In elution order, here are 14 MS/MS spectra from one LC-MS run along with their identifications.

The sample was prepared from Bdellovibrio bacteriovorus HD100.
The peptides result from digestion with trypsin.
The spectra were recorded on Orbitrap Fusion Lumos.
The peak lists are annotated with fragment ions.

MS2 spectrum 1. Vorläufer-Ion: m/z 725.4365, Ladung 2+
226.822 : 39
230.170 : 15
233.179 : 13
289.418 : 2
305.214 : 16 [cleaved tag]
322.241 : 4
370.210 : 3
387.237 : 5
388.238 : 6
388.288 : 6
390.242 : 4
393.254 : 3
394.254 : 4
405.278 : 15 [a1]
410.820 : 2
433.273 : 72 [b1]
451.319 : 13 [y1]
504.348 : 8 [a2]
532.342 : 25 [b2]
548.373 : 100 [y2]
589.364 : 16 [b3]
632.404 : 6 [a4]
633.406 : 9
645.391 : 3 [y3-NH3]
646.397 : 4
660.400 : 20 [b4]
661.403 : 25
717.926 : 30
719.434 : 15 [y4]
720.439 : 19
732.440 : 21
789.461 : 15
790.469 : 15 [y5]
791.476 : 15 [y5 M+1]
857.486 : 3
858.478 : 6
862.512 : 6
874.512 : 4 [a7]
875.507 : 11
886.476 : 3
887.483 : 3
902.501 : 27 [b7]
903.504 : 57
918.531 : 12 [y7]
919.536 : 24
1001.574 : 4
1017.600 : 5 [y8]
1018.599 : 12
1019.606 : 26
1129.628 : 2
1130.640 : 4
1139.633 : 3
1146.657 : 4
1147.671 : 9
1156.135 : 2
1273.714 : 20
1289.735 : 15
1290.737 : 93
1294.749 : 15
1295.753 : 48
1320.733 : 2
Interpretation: (+304.21)-QVGAAGNPK(+304.21)
Assignment confidence: 0.99
Intensity explained: 39%; Backbone bonds with an ion: 7 of 8

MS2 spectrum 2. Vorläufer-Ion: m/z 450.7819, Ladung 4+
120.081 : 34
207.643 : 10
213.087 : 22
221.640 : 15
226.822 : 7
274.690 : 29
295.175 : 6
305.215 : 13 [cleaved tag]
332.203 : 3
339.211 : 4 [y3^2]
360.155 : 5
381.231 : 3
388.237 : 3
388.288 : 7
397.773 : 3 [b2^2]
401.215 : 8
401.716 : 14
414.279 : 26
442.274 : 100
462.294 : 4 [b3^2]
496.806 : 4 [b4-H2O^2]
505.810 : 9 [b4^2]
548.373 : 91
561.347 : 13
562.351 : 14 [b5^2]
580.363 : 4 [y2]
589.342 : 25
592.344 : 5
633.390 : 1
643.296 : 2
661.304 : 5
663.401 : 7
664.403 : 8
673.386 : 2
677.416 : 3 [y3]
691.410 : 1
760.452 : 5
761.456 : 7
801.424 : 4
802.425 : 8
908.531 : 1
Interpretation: (+304.21)-GK(+304.21)ESLPEK(+304.21)
Assignment confidence: 0.85
Intensity explained: 11%; Backbone bonds with an ion: 5 of 7

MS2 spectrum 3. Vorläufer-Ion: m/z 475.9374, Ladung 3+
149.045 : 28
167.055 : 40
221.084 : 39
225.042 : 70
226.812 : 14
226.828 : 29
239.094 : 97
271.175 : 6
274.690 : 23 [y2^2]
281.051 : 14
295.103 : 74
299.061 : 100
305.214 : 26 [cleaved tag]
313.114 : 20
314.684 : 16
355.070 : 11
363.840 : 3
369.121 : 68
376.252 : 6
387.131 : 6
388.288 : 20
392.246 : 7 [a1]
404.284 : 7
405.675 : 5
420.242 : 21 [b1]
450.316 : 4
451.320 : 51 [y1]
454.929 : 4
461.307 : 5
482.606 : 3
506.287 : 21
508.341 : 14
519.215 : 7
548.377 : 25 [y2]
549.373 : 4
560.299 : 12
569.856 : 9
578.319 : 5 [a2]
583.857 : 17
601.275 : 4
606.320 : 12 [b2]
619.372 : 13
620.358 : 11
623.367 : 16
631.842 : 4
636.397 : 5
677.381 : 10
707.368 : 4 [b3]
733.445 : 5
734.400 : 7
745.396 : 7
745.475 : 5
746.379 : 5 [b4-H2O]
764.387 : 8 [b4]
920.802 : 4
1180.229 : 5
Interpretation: (+304.21)-DWTGNPK(+304.21)
Assignment confidence: 0.95
Intensity explained: 18%; Backbone bonds with an ion: 6 of 6

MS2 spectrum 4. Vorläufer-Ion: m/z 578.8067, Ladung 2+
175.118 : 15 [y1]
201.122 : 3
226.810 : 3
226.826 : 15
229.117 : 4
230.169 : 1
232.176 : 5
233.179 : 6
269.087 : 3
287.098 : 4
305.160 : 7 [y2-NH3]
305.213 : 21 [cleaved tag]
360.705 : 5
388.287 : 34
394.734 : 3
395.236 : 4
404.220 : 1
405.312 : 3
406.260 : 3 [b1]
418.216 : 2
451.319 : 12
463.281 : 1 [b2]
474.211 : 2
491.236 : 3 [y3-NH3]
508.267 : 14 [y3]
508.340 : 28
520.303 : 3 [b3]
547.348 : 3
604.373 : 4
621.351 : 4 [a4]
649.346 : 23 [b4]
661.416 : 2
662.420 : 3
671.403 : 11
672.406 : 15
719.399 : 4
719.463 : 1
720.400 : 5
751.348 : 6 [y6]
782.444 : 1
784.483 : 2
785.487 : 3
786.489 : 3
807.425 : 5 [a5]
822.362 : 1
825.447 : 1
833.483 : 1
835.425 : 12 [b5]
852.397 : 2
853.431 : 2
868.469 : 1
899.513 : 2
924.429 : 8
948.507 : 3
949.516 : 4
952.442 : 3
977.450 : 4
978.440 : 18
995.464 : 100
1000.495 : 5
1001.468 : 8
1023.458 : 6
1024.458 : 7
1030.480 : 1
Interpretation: (+304.21)-TGGEWFR
Assignment confidence: 0.99
Intensity explained: 24%; Backbone bonds with an ion: 6 of 6

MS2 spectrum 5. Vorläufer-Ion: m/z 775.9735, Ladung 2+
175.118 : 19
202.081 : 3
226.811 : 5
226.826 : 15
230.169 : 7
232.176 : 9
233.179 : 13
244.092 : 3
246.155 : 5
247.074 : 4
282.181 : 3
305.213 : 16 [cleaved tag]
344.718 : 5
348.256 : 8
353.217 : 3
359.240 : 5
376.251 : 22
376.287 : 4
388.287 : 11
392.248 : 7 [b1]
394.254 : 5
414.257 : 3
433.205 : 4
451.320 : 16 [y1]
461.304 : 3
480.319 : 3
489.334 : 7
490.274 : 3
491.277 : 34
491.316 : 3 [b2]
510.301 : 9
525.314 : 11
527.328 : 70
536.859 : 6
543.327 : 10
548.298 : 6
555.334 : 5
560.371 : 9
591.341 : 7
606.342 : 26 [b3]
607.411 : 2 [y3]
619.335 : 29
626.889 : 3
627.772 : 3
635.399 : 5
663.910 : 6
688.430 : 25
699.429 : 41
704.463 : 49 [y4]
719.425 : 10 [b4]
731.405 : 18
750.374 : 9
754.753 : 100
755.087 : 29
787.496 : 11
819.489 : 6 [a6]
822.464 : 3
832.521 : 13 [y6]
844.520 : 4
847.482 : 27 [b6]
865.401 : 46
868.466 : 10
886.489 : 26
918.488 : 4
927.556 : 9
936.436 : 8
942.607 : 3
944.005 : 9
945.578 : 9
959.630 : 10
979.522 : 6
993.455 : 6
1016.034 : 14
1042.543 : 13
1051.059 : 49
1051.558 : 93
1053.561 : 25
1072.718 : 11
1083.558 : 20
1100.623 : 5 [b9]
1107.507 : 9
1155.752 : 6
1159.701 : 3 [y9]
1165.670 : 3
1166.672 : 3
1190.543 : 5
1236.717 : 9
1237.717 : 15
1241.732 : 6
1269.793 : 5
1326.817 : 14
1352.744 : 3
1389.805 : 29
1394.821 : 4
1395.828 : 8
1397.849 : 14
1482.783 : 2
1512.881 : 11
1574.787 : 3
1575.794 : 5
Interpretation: (+304.21)-SVDIGAPGVK(+304.21)
Assignment confidence: 0.90
Intensity explained: 14%; Backbone bonds with an ion: 7 of 9
Apparently also in the isolation window: (+304.21)-ADGAMDAGNM(+15.99)LK(+304.21)PALAR (3+, m/z 776.09): 175.118 (y1), 246.155 (y2), 359.240 (y3), 491.277 (b2), 527.328 (y5), 548.298 (b3), 619.335 (b4), 750.374 (b5), 865.401 (b6), 936.436 (b7), 959.630 (y6), 1072.718 (y7), 1107.507 (b9)

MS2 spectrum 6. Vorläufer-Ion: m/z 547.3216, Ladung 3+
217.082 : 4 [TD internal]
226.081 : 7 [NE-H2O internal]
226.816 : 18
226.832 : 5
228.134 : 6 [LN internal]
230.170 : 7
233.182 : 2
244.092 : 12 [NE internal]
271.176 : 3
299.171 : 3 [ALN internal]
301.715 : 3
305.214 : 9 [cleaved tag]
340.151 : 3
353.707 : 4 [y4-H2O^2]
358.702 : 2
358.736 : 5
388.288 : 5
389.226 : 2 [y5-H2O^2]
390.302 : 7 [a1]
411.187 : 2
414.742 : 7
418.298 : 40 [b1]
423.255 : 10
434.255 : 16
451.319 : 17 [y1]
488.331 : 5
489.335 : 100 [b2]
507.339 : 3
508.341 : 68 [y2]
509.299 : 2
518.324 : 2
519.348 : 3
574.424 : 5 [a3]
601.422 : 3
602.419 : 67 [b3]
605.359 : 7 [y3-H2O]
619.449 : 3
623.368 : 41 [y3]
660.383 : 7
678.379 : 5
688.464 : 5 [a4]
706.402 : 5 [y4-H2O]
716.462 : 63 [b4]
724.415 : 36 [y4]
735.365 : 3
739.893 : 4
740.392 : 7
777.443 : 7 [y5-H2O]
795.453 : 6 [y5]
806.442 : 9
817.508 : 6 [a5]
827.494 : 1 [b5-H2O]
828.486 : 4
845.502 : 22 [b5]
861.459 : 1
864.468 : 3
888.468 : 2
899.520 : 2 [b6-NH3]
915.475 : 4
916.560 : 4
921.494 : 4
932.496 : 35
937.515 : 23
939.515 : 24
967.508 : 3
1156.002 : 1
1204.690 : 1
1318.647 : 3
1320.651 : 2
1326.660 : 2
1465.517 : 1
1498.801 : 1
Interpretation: (+304.21)-IALNEATDGK(+304.21)
Assignment confidence: 0.99
Intensity explained: 68%; Backbone bonds with an ion: 9 of 9

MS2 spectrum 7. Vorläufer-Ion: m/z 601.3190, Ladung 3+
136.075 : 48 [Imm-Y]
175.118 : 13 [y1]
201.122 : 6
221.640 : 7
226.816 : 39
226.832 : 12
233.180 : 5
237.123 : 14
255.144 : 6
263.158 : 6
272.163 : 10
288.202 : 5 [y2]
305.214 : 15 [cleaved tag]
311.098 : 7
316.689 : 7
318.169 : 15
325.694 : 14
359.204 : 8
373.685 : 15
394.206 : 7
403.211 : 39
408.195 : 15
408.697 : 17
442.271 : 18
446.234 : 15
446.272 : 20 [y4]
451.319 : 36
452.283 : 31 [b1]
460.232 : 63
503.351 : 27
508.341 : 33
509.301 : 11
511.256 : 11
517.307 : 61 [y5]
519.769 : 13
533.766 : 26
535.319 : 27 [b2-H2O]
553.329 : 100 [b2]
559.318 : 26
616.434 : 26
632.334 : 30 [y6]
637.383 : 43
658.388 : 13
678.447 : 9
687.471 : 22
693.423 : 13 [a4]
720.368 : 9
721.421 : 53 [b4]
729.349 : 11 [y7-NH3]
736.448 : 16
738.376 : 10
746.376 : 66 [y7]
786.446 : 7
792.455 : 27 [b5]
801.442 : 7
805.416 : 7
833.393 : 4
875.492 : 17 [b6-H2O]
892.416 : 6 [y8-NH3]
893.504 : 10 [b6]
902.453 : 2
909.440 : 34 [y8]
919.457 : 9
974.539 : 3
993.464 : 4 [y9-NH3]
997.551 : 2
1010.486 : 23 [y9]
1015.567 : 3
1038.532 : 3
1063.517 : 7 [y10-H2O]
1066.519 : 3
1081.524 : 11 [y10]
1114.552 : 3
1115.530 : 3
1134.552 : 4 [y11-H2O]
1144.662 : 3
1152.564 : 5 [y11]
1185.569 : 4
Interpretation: (+304.21)-FTPAATYNDAGTIR
Assignment confidence: 0.99
Intensity explained: 46%; Backbone bonds with an ion: 12 of 13
Apparently also in the isolation window: (+304.21)-HTFDNFVEGK(+304.21) (3+, m/z 601.33): 451.319 (y1), 508.341 (y2), 637.383 (y3), 736.448 (y4), 805.416 (b4), 919.457 (b5), 1066.519 (b6)

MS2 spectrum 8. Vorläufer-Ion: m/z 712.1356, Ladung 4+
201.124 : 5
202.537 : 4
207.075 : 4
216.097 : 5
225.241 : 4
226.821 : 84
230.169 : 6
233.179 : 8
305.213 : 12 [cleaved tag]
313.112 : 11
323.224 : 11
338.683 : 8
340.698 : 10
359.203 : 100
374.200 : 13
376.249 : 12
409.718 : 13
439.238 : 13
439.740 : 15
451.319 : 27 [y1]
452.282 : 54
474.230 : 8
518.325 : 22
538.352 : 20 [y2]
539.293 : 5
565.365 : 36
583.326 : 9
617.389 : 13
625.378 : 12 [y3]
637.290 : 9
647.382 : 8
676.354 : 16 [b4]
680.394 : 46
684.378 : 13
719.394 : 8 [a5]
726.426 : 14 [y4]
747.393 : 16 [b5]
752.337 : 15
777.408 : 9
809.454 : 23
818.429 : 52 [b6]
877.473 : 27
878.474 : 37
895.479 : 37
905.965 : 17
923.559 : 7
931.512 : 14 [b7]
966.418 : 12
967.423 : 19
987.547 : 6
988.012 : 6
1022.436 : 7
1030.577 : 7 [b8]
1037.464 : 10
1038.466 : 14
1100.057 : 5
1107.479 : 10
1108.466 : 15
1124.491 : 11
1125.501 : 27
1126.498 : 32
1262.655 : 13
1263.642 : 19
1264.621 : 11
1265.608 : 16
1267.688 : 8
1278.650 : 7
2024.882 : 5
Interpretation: (+304.21)-QADGAALVSSGNNM(+15.99)VLVTATSSK(+304.21)
Assignment confidence: 0.90
Intensity explained: 17%; Backbone bonds with an ion: 9 of 22
Apparently also in the isolation window: (+304.21)-FIDQSISANTNYDPSR (3+, m/z 711.36): 359.203 (y3), 474.230 (y4), 565.365 (b2), 637.290 (y5), 680.394 (b3), 895.479 (b5), 966.418 (y8), 1037.464 (y9), 1124.491 (y10)

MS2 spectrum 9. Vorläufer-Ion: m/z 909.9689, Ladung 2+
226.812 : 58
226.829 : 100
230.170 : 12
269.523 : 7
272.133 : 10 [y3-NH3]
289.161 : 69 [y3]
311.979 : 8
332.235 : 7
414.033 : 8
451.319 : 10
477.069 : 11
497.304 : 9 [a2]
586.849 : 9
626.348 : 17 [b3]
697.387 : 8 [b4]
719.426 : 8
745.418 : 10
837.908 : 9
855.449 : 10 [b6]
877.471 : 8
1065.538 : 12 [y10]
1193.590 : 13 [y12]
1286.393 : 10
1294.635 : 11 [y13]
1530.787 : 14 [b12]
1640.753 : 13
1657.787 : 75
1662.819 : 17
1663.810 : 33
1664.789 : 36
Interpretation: (+304.21)-GYTAGTFSLNVDGGR
Assignment confidence: 0.90
Intensity explained: 28%; Backbone bonds with an ion: 6 of 14

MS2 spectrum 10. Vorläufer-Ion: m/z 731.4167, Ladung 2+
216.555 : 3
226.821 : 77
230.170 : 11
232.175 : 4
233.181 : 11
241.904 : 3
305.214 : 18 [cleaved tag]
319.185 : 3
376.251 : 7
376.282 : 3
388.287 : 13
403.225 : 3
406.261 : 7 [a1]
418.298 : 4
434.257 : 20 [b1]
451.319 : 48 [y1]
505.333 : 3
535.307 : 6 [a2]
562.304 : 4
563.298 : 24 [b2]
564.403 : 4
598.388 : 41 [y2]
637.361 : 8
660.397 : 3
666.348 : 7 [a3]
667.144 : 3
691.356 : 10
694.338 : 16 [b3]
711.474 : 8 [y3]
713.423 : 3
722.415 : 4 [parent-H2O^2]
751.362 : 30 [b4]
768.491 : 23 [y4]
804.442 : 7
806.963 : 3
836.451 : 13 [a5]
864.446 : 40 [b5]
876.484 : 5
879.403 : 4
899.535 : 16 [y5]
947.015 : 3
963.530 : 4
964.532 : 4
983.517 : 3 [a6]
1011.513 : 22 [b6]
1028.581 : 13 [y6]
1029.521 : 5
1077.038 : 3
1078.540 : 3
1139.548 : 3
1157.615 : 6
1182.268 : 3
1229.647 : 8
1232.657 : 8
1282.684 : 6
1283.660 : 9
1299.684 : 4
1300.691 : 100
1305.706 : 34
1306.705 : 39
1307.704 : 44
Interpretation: (+304.21)-EEMGIFK(+304.21)
Assignment confidence: 0.99
Intensity explained: 43%; Backbone bonds with an ion: 6 of 6

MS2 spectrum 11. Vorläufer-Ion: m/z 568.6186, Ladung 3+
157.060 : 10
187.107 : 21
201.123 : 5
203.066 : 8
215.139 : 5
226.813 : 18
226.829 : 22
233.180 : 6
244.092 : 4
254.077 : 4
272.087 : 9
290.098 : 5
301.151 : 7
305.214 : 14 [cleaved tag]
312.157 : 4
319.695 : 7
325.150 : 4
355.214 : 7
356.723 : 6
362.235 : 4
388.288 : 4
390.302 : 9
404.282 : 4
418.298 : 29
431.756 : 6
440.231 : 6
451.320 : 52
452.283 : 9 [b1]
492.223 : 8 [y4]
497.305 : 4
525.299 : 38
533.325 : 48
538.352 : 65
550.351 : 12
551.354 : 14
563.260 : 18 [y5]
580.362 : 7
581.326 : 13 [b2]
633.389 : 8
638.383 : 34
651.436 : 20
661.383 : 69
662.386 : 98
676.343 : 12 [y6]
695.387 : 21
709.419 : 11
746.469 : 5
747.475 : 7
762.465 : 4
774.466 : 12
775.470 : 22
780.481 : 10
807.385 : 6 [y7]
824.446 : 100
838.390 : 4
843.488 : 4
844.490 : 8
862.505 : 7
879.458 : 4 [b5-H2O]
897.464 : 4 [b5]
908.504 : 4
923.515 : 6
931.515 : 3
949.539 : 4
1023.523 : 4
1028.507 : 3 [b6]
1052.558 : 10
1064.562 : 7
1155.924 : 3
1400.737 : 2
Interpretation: (+304.21)-FEQTSMLAAMDR
Assignment confidence: 0.90
Intensity explained: 9%; Backbone bonds with an ion: 6 of 11
Apparently also in the isolation window: (+304.21)-GYLADVELSK(+304.21) (3+, m/z 568.33): 451.320 (y1), 525.299 (b2), 538.352 (y2), 638.383 (b3), 651.436 (y3), 709.419 (b4), 780.481 (y4), 824.446 (b5), 923.515 (b6), 1052.558 (b7)

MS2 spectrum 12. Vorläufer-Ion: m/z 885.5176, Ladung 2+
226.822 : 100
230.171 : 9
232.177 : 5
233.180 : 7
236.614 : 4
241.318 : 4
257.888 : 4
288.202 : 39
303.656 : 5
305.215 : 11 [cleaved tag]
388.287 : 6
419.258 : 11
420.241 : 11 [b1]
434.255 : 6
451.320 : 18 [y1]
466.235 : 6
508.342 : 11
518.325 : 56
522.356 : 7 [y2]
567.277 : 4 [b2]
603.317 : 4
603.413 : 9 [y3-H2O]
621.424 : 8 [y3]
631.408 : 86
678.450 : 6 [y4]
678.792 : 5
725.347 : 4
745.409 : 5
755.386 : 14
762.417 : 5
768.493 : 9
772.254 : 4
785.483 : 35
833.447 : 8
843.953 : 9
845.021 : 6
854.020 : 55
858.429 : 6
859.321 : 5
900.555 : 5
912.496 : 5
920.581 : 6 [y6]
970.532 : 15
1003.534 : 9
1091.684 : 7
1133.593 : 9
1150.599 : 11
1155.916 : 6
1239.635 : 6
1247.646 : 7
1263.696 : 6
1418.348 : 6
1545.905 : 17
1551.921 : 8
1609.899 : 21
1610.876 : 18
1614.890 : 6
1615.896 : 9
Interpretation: (+304.21)-DM(+15.99)IGILEGVAK(+304.21)
Assignment confidence: 0.90
Intensity explained: 10%; Backbone bonds with an ion: 7 of 10

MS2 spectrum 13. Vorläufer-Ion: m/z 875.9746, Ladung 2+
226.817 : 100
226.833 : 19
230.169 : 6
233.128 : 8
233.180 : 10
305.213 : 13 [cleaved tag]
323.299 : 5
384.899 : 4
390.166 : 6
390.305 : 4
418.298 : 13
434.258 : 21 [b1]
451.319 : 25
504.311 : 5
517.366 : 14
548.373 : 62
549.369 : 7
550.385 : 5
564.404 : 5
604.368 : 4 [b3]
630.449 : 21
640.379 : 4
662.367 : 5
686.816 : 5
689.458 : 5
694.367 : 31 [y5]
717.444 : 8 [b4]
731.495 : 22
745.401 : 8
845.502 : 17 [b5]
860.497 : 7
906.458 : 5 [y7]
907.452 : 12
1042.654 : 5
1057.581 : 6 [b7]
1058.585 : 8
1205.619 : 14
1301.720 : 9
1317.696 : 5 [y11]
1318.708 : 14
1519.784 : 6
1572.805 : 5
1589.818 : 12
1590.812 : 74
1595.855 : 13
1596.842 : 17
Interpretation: (+304.21)-EIGLQPDFLVC(+57.02)R
Assignment confidence: 0.90
Intensity explained: 16%; Backbone bonds with an ion: 5 of 11

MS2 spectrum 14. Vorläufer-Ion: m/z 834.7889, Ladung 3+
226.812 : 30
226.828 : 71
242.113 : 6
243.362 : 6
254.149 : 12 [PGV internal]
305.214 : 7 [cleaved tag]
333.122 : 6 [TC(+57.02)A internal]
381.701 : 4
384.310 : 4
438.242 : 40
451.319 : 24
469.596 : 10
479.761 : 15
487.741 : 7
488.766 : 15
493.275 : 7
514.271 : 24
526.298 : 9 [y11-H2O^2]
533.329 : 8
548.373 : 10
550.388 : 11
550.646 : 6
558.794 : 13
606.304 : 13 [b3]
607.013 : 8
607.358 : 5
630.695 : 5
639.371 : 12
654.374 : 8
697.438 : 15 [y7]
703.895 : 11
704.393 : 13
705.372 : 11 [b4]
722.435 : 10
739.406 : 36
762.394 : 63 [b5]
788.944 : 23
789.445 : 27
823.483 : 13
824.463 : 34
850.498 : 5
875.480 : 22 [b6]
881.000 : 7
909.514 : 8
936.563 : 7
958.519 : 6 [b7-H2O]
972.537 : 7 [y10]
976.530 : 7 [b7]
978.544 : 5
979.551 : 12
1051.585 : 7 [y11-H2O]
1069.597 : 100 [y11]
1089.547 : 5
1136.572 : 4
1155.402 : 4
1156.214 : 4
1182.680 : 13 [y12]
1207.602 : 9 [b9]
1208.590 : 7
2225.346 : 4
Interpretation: (+304.21)-GEDVGITC(+57.02)ALIPSSTPGVVLGR
Assignment confidence: 0.99
Intensity explained: 34%; Backbone bonds with an ion: 10 of 21